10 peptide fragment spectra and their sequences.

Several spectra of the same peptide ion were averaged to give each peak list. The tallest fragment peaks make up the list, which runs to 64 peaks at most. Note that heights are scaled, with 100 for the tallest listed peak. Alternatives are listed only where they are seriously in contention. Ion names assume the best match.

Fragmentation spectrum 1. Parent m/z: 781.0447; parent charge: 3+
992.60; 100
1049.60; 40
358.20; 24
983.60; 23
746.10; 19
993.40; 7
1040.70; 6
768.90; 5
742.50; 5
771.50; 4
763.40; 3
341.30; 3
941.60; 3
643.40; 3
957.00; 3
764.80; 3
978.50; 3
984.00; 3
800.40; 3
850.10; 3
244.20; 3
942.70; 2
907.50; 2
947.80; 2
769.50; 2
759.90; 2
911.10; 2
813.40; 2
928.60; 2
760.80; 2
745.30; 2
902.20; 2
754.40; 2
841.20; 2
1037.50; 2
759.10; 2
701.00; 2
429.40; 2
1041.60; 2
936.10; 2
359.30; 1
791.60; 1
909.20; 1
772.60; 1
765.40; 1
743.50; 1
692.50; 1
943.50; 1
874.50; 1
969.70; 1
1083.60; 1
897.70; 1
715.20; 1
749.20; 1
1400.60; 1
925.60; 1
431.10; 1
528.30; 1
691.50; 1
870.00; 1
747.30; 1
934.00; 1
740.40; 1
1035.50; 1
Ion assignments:
244.20	y2 +PK
358.20	y3 +N
643.40	y6 +DVA
742.50	y7 +V
813.40	y8 +A
941.60	y9 +Q
1040.70	y10 +V
764.80	b13 2+
800.40	b14 2+ +A
850.10	b15 2+ +V
907.50	b16 2+ +D
957.00	b17 2+ +V
992.60	b18 2+ +A
1049.60	b19 2+ +N
341.30	y3-NH3
746.10	y20-H2O 3+
983.60	b18-H2O 2+
359.30	y3 M+1
743.50	y7 M+1
1041.60	y10 M+1
Sequences that fit: {"SDEDDKALYTYVQAVDVANPK": "firm, 99%"}
PTMs: none; Bonds covered: 9 of 20; Source protein: Large ribosomal subunit protein eL31 (rpl31, Q9URX6)

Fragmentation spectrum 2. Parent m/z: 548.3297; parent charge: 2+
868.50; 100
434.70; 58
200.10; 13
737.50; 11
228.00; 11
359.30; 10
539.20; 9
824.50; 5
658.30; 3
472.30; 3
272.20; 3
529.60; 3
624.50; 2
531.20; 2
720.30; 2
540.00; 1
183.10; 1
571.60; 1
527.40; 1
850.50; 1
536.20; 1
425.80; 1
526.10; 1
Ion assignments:
272.20	y2 +PR
359.30	y3 +S
472.30	y4 +L
658.30	y6 +SV
868.50	y8 +PI
434.70	y8 2+
228.00	b2 +NI
737.50	b7
824.50	b8 +S
200.10	a2
539.20	precursor-H2O 2+
Sequences that fit: {"NIPISVLSPR": "firm, 99%"}
PTMs: none; Bonds covered: 5 of 9; Source protein: Nuclear bridge Ish domain protein les1 (les1, O94559)

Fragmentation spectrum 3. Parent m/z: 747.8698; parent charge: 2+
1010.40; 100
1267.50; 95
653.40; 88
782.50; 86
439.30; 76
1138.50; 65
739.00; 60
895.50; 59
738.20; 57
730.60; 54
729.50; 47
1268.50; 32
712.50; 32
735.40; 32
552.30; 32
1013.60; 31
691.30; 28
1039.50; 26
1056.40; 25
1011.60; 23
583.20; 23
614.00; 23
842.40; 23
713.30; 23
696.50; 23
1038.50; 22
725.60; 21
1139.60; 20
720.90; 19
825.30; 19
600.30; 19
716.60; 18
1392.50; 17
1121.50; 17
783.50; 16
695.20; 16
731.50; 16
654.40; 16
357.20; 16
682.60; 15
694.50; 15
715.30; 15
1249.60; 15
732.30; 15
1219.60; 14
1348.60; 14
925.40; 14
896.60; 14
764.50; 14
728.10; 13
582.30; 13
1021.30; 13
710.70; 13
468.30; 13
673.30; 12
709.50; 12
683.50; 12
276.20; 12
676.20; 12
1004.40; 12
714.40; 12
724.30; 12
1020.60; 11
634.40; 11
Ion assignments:
276.20	y2 +EK
439.30	y3 +Y
552.30	y4 +L
653.40	y5 +T
782.50	y6 +E
895.50	y7 +L
1010.40	y8 +D
1138.50	y9 +Q
1267.50	y10 +E
634.40	y10 2+
691.30	y11 2+ +N
357.20	b3 +INE
600.30	b5 +QD
842.40	b7 +LE
1056.40	b9 +TL
1219.60	b10 +Y
1348.60	b11 +E
1121.50	y9-NH3
1249.60	y10-H2O
468.30	b4-NH3
582.30	b5-H2O
583.20	b5-NH3
695.20	b6-H2O
825.30	b7-NH3
925.40	b8-H2O
1038.50	b9-H2O
1039.50	b9-NH3
739.00	precursor-H2O 2+
654.40	y5 M+1
783.50	y6 M+1
896.60	y7 M+1
1011.60	y8 M+1
1139.60	y9 M+1
1268.50	y10 M+1
Sequences that fit: {"INEQDLETLYEK": "firm, 99%"}
PTMs: none; Bonds covered: 11 of 11; Source protein: MYG1 protein C694.04c (SPAC694.04c, Q9P7T6)

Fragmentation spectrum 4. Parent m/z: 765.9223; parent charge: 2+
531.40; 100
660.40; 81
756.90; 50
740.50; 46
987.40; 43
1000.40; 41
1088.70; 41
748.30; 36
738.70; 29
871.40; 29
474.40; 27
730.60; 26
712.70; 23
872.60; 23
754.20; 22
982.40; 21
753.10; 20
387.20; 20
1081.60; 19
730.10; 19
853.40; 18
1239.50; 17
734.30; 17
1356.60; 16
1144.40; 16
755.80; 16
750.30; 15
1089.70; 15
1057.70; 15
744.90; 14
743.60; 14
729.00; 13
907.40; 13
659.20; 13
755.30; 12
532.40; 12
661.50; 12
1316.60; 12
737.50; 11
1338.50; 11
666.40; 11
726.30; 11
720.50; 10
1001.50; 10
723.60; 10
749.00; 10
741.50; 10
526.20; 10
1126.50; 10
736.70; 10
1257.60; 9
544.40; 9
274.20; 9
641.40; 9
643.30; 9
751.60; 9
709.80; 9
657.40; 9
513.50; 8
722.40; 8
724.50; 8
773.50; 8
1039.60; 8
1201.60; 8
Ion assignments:
274.20	y2 +VR
387.20	y3 +I
474.40	y4 +S
531.40	y5 +G
660.40	y6 +E
773.50	y7 +L
987.40	y9 +DV
1088.70	y10 +T
1201.60	y11 +L
1316.60	y12 +D
544.40	b5
659.20	b6 +D
871.40	b8 +VL
1000.40	b9 +E
1144.40	b11 +GS
1257.60	b12 +I
1356.60	b13 +V
643.30	y6-NH3
526.20	b5-H2O
853.40	b8-H2O
982.40	b9-H2O
1039.60	b10-H2O
1126.50	b11-H2O
1239.50	b12-H2O
1338.50	b13-H2O
756.90	precursor-H2O 2+
532.40	y5 M+1
661.50	y6 M+1
1001.50	b9 M+1
1089.70	y10 M+1
Sequences that fit: {"ITDLTDVLEGSIVR": "firm, 99%"}
PTMs: none; Bonds covered: 12 of 13; Source protein: Putative ATP-dependent RNA helicase C550.03c (SPCC550.03c, O59801)

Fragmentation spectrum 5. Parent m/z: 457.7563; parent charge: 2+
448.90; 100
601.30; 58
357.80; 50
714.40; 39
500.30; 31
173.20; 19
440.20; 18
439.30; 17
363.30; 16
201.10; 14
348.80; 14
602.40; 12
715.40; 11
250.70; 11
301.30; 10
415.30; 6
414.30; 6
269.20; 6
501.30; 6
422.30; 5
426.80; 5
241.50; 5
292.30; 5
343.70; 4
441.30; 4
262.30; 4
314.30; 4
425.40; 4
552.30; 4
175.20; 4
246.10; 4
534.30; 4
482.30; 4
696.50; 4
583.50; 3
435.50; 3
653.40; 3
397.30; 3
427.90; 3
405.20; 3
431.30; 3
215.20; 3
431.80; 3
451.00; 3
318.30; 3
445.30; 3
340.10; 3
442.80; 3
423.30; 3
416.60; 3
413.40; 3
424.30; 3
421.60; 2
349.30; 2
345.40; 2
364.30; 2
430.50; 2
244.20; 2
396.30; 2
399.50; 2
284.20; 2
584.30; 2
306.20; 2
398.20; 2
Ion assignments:
175.20	y1 +R
262.30	y2 +S
363.30	y3 +T
500.30	y4 +H
250.70	y4 2+
601.30	y5 +T
301.30	y5 2+
714.40	y6 +L
357.80	y6 2+
201.10	b2 +SL
314.30	b3 +L
415.30	b4 +T
552.30	b5 +H
653.40	b6 +T
244.20	y2-H2O
482.30	y4-H2O
696.50	y6-H2O
348.80	y6-H2O 2+
397.30	b4-H2O
534.30	b5-H2O
173.20	a2
448.90	precursor-H2O 2+
364.30	y3 M+1
501.30	y4 M+1
602.40	y5 M+1
715.40	y6 M+1
Sequences that fit: {"SLLTHTSR": "firm, 99%"}
PTMs: none; Bonds covered: 6 of 7

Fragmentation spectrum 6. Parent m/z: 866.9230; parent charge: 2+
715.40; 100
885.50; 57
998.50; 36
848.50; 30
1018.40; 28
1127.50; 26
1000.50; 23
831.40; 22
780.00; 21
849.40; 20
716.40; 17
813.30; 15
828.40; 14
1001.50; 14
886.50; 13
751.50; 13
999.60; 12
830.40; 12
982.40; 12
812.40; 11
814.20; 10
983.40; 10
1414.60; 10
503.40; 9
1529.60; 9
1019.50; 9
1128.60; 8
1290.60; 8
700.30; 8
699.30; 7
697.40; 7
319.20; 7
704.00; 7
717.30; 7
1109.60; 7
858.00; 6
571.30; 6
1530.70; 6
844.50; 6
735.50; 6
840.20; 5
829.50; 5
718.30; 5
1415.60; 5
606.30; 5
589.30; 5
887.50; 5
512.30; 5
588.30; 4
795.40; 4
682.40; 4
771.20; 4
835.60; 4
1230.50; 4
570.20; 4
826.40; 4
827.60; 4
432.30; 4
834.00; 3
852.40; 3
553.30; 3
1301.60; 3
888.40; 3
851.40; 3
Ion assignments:
319.20	y3 +DGK
432.30	y4 +I
503.40	y5 +A
715.40	y7 +PD
828.40	y8 +L
885.50	y9 +G
998.50	y10 +I
1127.50	y11 +E
1290.60	y12 +Y
751.50	y14 2+ +PN
780.00	y15 2+ +G
606.30	b6
848.50	b8 +EI
1018.40	b10 +GL
1230.50	b12 +PD
1301.60	b13 +A
1414.60	b14 +I
1529.60	b15 +D
697.40	y7-H2O
1109.60	y11-H2O
588.30	b6-H2O
589.30	b6-NH3
830.40	b8-H2O
831.40	b8-NH3
1000.50	b10-H2O
858.00	precursor-H2O 2+
716.40	y7 M+1
829.50	y8 M+1
849.40	b8 M+1
886.50	y9 M+1
999.60	y10 M+1
1019.50	b10 M+1
1128.60	y11 M+1
1415.60	b14 M+1
1530.70	b15 M+1
Sequences that fit: {"SSGPNYEIGLPDAIDGK": "firm, 99%"}
PTMs: none; Bonds covered: 12 of 16; Source protein: Probable glutamate--tRNA ligase, cytoplasmic (gus1, O13775)

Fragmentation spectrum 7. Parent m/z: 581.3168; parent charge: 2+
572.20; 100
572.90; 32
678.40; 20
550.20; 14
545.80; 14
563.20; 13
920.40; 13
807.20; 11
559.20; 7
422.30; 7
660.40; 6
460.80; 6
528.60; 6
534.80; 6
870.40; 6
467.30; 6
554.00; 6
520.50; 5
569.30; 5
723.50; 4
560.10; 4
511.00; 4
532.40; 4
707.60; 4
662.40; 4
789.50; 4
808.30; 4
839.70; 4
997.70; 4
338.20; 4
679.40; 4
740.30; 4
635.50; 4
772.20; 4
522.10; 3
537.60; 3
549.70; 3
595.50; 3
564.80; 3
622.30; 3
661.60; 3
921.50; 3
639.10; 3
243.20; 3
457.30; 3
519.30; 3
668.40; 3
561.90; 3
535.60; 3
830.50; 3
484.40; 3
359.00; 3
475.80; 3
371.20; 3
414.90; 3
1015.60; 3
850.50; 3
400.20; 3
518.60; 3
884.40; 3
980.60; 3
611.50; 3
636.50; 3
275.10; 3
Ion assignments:
275.10	y2 +QK
422.30	y3 +F
550.20	y4 +Q
678.40	y5 +Q
807.20	y6 +E
920.40	y7 +L
740.30	b6
338.20	b3-NH3
870.40	b7-NH3
572.20	precursor-H2O 2+
679.40	y5 M+1
808.30	y6 M+1
921.50	y7 M+1
Sequences that fit: {"QLLEQQFQK": "firm, 99%"}
PTMs: none; Bonds covered: 6 of 8; Source protein: Phenylalanine--tRNA ligase, mitochondrial (mfs1, O74952)

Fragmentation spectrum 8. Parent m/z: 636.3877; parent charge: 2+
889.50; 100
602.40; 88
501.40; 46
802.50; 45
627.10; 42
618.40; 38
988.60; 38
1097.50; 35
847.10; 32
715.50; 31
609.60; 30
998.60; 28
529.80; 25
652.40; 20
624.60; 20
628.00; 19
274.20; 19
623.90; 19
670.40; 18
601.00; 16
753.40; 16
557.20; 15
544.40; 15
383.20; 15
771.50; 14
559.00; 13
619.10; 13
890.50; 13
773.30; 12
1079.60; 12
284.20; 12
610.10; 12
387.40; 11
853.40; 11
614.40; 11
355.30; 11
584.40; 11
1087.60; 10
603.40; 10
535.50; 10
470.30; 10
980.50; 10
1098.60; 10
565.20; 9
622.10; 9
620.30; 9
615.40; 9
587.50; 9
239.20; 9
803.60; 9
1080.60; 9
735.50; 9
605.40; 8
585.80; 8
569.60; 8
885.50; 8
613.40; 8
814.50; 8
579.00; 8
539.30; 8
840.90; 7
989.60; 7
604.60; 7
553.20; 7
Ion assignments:
274.20	y2 +VR
387.40	y3 +I
501.40	y4 +N
602.40	y5 +T
715.50	y6 +I
802.50	y7 +S
889.50	y8 +S
988.60	y9 +V
1087.60	y10 +V
544.40	y10 2+
284.20	b3 +LAV
383.20	b4 +V
470.30	b5 +S
557.20	b6 +S
670.40	b7 +I
771.50	b8 +T
885.50	b9 +N
998.60	b10 +I
584.40	y5-H2O
539.30	b6-H2O
652.40	b7-H2O
753.40	b8-H2O
980.50	b10-H2O
1079.60	b11-H2O
355.30	a4
627.10	precursor-H2O 2+
603.40	y5 M+1
803.60	y7 M+1
890.50	y8 M+1
989.60	y9 M+1
Sequences that fit: {"LAVVSSITNIVR": "firm, 99%"}
PTMs: none; Bonds covered: 9 of 11; Source protein: Endoplasmic reticulum transmembrane helix translocase (cta4, O14072)

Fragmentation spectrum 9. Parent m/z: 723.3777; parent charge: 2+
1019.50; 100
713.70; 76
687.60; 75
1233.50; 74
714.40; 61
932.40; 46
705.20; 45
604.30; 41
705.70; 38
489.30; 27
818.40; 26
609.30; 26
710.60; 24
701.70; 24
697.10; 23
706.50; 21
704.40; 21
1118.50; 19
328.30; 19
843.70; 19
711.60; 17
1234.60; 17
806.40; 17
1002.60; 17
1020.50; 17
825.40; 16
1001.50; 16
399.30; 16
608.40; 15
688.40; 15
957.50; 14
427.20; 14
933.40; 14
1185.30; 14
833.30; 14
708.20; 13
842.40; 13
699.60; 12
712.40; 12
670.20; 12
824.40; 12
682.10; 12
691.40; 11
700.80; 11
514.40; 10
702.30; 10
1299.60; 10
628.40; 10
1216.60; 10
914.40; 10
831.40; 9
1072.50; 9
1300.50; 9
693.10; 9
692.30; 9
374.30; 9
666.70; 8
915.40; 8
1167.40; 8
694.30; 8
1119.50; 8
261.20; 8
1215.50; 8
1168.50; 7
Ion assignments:
261.20	y2 +NK
374.30	y3 +L
489.30	y4 +D
604.30	y5 +D
818.40	y7 +TL
932.40	y8 +N
1019.50	y9 +S
1118.50	y10 +V
1233.50	y11 +D
328.30	b3 +LVD
427.20	b4 +V
514.40	b5 +S
628.40	b6 +N
842.40	b8 +TL
957.50	b9 +D
1072.50	b10 +D
1299.60	b12 +LN
914.40	y8-H2O
1001.50	y9-H2O
1215.50	y11-H2O
1216.60	y11-NH3
824.40	b8-H2O
825.40	b8-NH3
1167.40	b11-H2O
399.30	a4
714.40	precursor-H2O 2+
933.40	y8 M+1
1020.50	y9 M+1
1119.50	y10 M+1
1234.60	y11 M+1
1300.50	b12 M+1
Sequences that fit: {"LVDVSNTLDDLNK": "firm, 99%"}
PTMs: none; Bonds covered: 10 of 12; Source protein: MICOS complex subunit mic60 (mic60, O59725)

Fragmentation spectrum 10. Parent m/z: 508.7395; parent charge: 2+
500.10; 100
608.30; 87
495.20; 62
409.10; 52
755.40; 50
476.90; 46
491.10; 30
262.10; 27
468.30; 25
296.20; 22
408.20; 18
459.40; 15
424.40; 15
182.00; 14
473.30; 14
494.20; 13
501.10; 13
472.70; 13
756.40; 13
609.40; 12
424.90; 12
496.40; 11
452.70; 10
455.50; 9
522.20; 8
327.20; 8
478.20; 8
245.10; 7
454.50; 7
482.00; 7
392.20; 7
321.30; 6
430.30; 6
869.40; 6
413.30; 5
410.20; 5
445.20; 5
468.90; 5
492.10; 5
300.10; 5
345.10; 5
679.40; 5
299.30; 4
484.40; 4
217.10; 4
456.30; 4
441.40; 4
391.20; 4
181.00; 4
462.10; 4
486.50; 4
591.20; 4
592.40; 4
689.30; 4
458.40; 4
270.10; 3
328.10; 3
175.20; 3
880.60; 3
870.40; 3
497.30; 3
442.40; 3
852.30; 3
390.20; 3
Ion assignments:
321.30	y3 +SSK
408.20	y4 +S
495.20	y5 +S
608.30	y6 +L
755.40	y7 +F
869.40	y8 +N
262.10	b2 +M(ox)N
409.10	b3 +F
522.20	b4 +L
870.40	b8
217.10	y2-NH3
390.20	y4-H2O
478.20	y5-NH3
245.10	b2-NH3
392.20	b3-NH3
494.20	a4
500.10	precursor-H2O 2+
410.20	b3 M+1
496.40	y5 M+1
609.40	y6 M+1
756.40	y7 M+1
Sequences that fit: {"M(ox)NFLSSSSK": "firm, 99%"}
PTMs: oxidation on M1; Bonds covered: 7 of 8; Source protein: Sideroflexin fsf1 (fsf1, O13793)

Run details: Species sampled: Schizosaccharomyces pombe. Note that fragmentation was by CID. MS2 resolution: low (0.5 m/z tolerance).